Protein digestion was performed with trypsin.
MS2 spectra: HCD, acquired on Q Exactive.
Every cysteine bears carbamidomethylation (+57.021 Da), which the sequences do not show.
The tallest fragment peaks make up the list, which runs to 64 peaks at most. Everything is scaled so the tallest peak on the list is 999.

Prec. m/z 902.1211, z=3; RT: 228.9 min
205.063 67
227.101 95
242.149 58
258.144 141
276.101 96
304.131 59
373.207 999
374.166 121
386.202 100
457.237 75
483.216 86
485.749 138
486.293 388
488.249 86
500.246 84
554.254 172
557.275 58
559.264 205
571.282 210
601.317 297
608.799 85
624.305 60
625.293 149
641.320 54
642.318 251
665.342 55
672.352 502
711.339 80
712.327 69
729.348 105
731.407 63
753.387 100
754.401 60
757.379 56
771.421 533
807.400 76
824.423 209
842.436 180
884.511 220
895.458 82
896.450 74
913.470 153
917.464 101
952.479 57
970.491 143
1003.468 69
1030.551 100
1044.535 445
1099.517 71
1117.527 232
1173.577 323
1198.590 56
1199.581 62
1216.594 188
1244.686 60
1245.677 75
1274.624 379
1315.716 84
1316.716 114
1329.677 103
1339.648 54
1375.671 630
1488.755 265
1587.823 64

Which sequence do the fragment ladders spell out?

The 3+ precursor at m/z 902.1211 corresponds to a neutral mass of 2703.341 Da.

y ions: C-terminus first, starting mass water plus a proton (19.018):
y(n) 373.207: +354.189 = a stretch of undetermined residues
y(n) 486.293: +113.086 = L/I
y(n) 601.317: +115.024 = D
y(n) 672.352: +71.035 = A
y(n) 771.421: +99.069 = V
y(n) 884.511: +113.090 = L/I
y(n) 1044.535: +160.024 = C(+57.02)
y(n) 1173.577: +129.042 = E
y(n) 1274.624: +101.047 = T
y(n) 1375.671: +101.047 = T
y(n) 1488.755: +113.084 = L/I
y(n) 1587.823: +99.068 = V
Step from the final y ion to the whole peptide (MH+): 1116.53 = a stretch of undetermined residues

From the N-terminus, the b series, with one proton (1.007) as its origin:
b(n) 258.144: +257.137 = a mass that would fit E + K, or R + T
b(n) 386.202: +128.058 = Q
b(n) 500.246: +114.044 = N
b(n) 571.282: +71.036 = A
b(n) 642.318: +71.036 = A
b(n) 729.348: +87.030 = S
b(n) 842.436: +113.088 = L/I
b(n) 913.470: +71.034 = A
b(n) 970.491: +57.021 = G
b(n) 1117.527: +147.036 = M(+15.99)
b(n) 1216.594: +99.067 = V
b(n) 1329.677: +113.083 = L/I

These steps get as far as [257.137]QNAASLAGM(ox)VLTTECLVADL[354.189], leaving the gaps open. Mass does not tell L from I, so L stands for either.

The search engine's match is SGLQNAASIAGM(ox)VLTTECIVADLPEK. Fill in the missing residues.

- SGL: calculated 257.138, observed 257.137
- PEK: calculated 354.190, observed 354.189
Whole peptide: calculated 2703.346 Da, measured 2703.341.

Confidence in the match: 0.99
What each peak is:
m/z 373.207: y3+
m/z 1375.671: y12+
m/z 771.421: y7+
m/z 672.352: y6+
m/z 1044.535: y9+
m/z 486.293: y4+
m/z 1274.624: y11+
m/z 1173.577: y10+
m/z 601.317: y5+
m/z 1488.755: y13+
m/z 642.318: b7+
m/z 1117.527: b12+
m/z 884.511: y8+
m/z 571.282: b6+
m/z 824.423: b9-H2O+
m/z 1216.594: b13+
m/z 842.436: b9+
m/z 554.254: b6-NH3+
m/z 913.470: b10+
m/z 625.293: b7-NH3+
m/z 970.491: b11+
m/z 258.144: b3+
m/z 729.348: b8+
m/z 1329.677: b14+
m/z 386.202: b4+
m/z 276.101: internal-AGM(ox)
m/z 227.101: internal-PE
m/z 483.216: b5-NH3+
m/z 500.246: b5+
m/z 895.458: b10-H2O+
m/z 711.339: b8-H2O+
m/z 896.450: y16++
m/z 1099.517: b12-H2O+
m/z 712.327: b8-NH3+
m/z 205.063: internal-GM(ox)
m/z 1587.823: y14+
m/z 754.401: y7-NH3+
m/z 624.305: b7-H2O+
m/z 304.131: internal-GM(ox)V
m/z 242.149: internal-LQ
m/z 952.479: b11-H2O+
m/z 1198.590: b13-H2O+